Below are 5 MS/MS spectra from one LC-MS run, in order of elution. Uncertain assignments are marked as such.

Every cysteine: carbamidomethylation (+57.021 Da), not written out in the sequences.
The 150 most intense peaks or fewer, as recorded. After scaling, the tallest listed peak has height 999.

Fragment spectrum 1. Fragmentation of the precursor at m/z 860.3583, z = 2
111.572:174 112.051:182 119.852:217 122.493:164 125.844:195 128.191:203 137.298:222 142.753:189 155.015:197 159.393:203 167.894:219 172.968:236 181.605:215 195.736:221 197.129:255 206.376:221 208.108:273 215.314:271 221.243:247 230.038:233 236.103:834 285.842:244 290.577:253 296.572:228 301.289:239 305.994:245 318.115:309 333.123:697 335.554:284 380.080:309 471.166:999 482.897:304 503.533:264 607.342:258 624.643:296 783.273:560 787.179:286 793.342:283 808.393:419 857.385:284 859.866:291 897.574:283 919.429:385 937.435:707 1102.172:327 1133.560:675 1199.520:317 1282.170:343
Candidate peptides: {"EAAVAAHGTEPVSS[+79.9663]PCG": 0.85, "EAAVAAHGTEPVS[+79.9663]SPCG": 0.05}
Mods: phosphorylation on S14; Precursor error: +2.9 ppm; Order taken from the database: E1-T9, P11-V12, S13-S14, P15-G17
Labelled peaks (top candidate):
mz,ion
937.435,b10
333.123,y3
1133.560,b12
783.273,y7
808.393,b9
919.429,b10-18

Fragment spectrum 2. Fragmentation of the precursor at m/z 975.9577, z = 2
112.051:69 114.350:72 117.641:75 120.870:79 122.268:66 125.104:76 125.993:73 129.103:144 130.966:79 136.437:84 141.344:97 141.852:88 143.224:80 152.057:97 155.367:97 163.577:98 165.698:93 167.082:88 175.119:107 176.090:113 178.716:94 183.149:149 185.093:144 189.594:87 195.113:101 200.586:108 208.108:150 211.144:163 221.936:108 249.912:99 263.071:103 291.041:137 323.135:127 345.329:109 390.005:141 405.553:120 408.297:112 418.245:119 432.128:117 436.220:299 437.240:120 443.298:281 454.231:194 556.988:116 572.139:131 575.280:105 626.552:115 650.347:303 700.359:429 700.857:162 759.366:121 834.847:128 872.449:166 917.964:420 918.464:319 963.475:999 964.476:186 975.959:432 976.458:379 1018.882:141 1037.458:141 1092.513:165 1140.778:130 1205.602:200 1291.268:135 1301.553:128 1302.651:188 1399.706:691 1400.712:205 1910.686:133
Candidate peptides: {"LPSSS[+79.9663]PPLEPTDTSVTSR": 0.45, "LPS[+79.9663]SSPPLEPTDTSVTSR": 0.30, "LPSS[+79.9663]SPPLEPTDTSVTSR": 0.15}
Labelled peaks (top candidate):
mz,ion
963.475,y9
1399.706,y13
975.959,parent^2
700.359,y13^2
976.458,parent^2+i
650.347,y6
1400.712,y13+i
1205.602,y11
454.231,b5-98
1302.651,y12
964.476,y9+i
1092.513,y10
211.144,b2
700.857,y13^2+i
183.149,a2
1301.553,b12
437.240,PPLE internal
175.119,y1

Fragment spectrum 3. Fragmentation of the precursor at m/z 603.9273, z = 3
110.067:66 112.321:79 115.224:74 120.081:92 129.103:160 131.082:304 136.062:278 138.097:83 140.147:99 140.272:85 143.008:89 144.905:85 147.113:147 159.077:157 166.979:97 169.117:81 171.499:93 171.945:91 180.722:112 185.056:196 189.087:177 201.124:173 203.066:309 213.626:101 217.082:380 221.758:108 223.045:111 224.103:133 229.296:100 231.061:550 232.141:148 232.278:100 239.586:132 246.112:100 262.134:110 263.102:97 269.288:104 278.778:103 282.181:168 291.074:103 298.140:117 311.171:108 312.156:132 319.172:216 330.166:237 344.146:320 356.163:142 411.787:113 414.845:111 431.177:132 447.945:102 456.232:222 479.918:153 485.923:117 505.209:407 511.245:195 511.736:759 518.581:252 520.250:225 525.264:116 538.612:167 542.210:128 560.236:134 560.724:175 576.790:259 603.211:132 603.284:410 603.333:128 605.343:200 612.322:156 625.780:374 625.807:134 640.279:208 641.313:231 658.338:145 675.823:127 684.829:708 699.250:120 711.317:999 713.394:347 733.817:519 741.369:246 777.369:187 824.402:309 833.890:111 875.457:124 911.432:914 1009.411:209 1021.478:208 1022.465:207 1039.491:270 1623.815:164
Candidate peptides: {"DDISEIQSLAS[+79.9663]DHSGR": 0.99}
Mods: phosphorylation on S11; Precursor error: +1.3 ppm; Order taken from the database: I6-Q7, S8-D12, G15-R16
Labelled peaks:
mz,ion
711.317,y7-98
911.432,y9-98
684.829,y13-98^2
231.061,b2
733.817,y13^2
505.209,y9^2
217.082,SE internal
625.780,y11^2
344.146,b3
203.066,a2
824.402,y8-98
1039.491,y10-98
576.790,y11-98^2
741.369,y14-98^2
330.166,ISE internal
641.313,y12-98^2
520.250,y10-98^2
456.232,y4
319.172,y3
1009.411,y9
640.279,y6-98
189.087,SE-28 internal
560.724,y10-17^2
201.124,IS internal
232.141,y2
356.163,y7-98^2
560.236,y10-18^2
312.156,ISE-18 internal
431.177,b4
542.210,b5-18

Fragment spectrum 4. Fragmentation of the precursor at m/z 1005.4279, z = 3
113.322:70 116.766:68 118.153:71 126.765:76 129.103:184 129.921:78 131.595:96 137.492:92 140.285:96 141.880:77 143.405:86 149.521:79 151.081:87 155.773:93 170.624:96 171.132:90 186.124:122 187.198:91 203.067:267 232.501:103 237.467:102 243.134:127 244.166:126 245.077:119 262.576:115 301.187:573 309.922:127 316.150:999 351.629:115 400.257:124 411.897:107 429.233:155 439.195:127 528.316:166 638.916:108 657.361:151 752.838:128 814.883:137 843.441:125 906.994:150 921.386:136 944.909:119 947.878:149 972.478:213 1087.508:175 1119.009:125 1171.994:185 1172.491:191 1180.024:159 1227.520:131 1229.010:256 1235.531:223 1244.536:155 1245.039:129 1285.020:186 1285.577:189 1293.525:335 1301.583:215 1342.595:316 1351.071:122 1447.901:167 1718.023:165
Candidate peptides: {"SDLIEDEELEDTGKGS[+79.9663]EDEWEQVGPK": 0.95}
Mods: phosphorylation on S16; Precursor error: +0.6 ppm; Order taken from the database: S1-D2, D6-E10, D11-E17, P25-K26
Labelled peaks:
mz,ion
316.150,b3
301.187,y3
1293.525,y22^2
1342.595,y12-98
203.067,b2
1229.010,y21^2
972.478,y8
1285.577,y11-98
1285.020,y22-17^2
129.103,y1-18
1087.508,y9
528.316,y5
1180.024,y21-98^2
429.233,b4
1244.536,y22-98^2
657.361,y6
814.883,y15-98^2
921.386,y16^2
1245.039,y22-98^2+i
243.134,IE internal
244.166,y2
843.441,y7
400.257,y4
186.124,GK internal
245.077,ED internal

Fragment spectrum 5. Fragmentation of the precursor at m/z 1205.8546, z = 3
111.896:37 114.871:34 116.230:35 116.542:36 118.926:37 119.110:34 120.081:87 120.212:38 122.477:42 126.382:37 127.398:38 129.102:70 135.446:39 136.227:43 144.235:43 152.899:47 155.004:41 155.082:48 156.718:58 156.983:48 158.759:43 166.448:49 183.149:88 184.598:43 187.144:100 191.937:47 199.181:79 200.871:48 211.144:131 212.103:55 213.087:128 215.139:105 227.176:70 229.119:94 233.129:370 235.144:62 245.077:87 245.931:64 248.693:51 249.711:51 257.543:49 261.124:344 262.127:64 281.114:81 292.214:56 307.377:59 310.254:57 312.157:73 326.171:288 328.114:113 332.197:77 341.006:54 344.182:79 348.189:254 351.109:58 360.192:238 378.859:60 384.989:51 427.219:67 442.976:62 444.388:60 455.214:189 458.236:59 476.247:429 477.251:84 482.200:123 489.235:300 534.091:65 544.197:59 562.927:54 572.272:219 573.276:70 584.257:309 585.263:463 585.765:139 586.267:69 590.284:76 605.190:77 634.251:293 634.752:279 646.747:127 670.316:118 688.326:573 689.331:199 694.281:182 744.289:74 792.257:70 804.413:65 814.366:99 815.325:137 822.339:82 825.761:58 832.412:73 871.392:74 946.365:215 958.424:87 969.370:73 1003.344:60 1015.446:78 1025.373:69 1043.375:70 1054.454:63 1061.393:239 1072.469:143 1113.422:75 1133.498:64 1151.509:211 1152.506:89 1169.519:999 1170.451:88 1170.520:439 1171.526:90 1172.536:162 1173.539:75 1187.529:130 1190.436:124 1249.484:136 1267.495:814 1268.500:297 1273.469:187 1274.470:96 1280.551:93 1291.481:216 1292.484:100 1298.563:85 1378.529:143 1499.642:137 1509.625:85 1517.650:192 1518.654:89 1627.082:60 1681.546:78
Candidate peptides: {"LIPLDEECAMDETPYVETLEPGGSGGS[+79.9663]PDGAGGSK": 0.90}
Mods: phosphorylation on S27; Precursor error: +2.8 ppm; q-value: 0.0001; Order taken from the database: P3-M10, D11-T13, P14-T18, L19-E20, G23-S24, G25-S27, P28-D29, G30-A31, G32-K35
Labelled peaks:
mz,ion
1169.519,y15-98
1267.495,y15
688.326,y8
585.263,y15-98^2
1170.520,y15-98+i
476.247,y6
233.129,PY-28 internal
261.124,PY internal
584.257,PLDEE internal
489.235,PYVE internal
1268.500,y15+i
634.251,y15^2
326.171,PLD internal
634.752,y15^2+i
348.189,y4
360.192,PYV internal
689.331,y8+i
1517.650,b13
455.214,PLDE internal
1172.536,b10
1378.529,y16-18
1072.469,y14-98
585.765,y15-98^2+i
1499.642,b13-18
1249.484,y15-18
211.144,IP internal
213.087,PD internal
670.316,y8-18
215.139,TL internal
187.144,TL-28 internal
814.366,y10-98
229.119,LD internal
1171.526,y15-98+2i
1518.654,b13+i
183.149,IP-28 internal
1170.451,y14
245.077,DE internal
958.424,y12-98
1509.625,y17
1298.563,y16-98
477.251,y6+i
199.181,a2
344.182,ETL internal
1015.446,y13-98
590.284,PYVET internal
1173.539,b10+i
1113.422,y13
871.392,y11-98
744.289,PLDEEC internal
969.370,y11
227.176,b2
129.102,y1-18
586.267,y15-98^2+2i
262.127,PY internal+i
458.236,y6-18
212.103,PGG internal
155.082,PG internal

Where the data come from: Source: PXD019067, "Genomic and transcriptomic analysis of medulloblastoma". Species sampled: Mus musculus. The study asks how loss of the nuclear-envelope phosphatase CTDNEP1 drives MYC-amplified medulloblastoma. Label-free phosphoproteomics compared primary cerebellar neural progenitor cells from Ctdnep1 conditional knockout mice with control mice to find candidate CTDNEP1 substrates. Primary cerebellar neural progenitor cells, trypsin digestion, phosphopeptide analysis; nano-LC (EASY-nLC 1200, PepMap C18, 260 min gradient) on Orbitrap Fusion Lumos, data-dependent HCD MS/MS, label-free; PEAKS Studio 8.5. Sample details: material: cerebellar neural progenitor cells (primary culture); extract: phosphopeptides. Proteins were digested with trypsin.